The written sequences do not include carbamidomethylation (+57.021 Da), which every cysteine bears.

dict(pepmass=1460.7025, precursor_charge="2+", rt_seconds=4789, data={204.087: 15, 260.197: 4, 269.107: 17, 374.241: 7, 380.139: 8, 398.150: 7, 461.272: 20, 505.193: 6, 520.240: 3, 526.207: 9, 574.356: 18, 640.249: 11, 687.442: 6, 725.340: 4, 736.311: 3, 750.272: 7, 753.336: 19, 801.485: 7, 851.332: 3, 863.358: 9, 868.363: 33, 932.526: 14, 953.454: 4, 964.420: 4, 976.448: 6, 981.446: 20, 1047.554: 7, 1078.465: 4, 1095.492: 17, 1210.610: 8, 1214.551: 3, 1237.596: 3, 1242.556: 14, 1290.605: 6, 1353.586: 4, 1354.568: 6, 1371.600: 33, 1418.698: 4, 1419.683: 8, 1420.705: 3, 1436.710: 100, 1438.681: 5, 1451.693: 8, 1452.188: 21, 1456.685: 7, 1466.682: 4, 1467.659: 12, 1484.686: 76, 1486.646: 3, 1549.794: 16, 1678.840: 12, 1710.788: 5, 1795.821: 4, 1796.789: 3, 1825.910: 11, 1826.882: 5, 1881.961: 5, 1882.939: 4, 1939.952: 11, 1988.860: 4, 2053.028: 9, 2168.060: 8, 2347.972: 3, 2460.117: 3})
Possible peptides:
#1 HMEQNLDLNFEIPEYDMNILSNLK [near certain, 99%]
PTMs: none; Theoretical neutral mass: 2919.3783 Da; Matched intensity: 89%; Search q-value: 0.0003; Organism: Psylliodes chrysocephalus; Neutral mass: 2919.390 Da; Residues whose order the peaks leave open: H1-M2, P13-E14, L23-K24
Annotation: 260.197 [y2]; 374.241 [y3]; 461.272 [y4]; 574.356 [y5]; 687.442 [y6]; 801.485 [y7]; 932.526 [y8]; 1047.554 [y9]; 1210.610 [y10]; 1436.710 [y12]; 1549.794 [y13]; 1678.840 [y14]; 1825.910 [y15]; 1939.952 [y16]; 2053.028 [y17]; 2168.060 [y18]; 269.107 [b2]; 398.150 [b3]; 526.207 [b4]; 640.249 [b5]; 753.336 [b6]; 868.363 [b7]; 981.446 [b8]; 1095.492 [b9]; 1242.556 [b10]; 1371.600 [b11]; 1484.686 [b12]; 1710.788 [b14]; 1988.860 [b16]; 2460.117 [b20]; 1418.698 [y12-H2O]; 1419.683 [y12-NH3]; 380.139 [b3-H2O]; 736.311 [b6-NH3]; 851.332 [b7-NH3]; 964.420 [b8-NH3]; 1078.465 [b9-NH3]; 1353.586 [b11-H2O]; 1354.568 [b11-NH3]; 1466.682 [b12-H2O]; 1467.659 [b12-NH3]; 725.340 [a6]; 953.454 [a8]; 1456.685 [a12]; 1451.693 [p-H2O^2]; 1452.188 [p-NH3^2]; 505.193 [internal PEYD]; 750.272 [internal PEYDMN]

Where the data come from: Origin (species): Psylliodes chrysocephalus. Enzyme: trypsin. Measured on Q Exactive (HCD).